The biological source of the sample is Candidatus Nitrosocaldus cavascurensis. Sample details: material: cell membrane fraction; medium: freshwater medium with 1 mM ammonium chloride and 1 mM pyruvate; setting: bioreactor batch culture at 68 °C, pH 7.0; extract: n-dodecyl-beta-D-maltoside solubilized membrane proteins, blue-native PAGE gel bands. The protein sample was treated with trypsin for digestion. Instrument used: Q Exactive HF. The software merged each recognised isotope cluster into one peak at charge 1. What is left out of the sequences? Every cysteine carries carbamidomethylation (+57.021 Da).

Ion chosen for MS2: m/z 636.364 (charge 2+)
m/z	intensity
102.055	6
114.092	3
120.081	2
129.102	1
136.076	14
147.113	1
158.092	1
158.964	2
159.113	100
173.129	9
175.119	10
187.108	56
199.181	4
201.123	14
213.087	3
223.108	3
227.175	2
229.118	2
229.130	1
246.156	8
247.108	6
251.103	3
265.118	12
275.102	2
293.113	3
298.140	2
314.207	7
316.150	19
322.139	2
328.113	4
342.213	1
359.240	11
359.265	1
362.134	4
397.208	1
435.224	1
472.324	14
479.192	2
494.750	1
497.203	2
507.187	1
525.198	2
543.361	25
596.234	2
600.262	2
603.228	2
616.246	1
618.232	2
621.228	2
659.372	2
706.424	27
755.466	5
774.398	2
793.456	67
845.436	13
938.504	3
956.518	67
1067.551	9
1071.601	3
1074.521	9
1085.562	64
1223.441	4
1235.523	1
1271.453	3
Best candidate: SLIIADDANLVK [0.85]
PTMs: none | Formula: C56H98N14O19 | Theoretical neutral mass: 1270.7133 Da | Explained intensity: 8% | Backbone bonds with an ion: 7 of 11 | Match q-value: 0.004 | Protein match: Peptide/opine/nickel ABC uptake transporter, substrate-binding protein (NCAV_0776, A0A2K5AQR5) | Observed mass: 1270.713 Da | Specificity: one end was not made by the enzyme
Interpreted peaks:
129.102 y1-H2O
147.113 y1
173.129 a2
201.123 b2
314.207 b3
359.265 y3
659.372 y6
774.398 y7
845.436 y8
1071.601 y10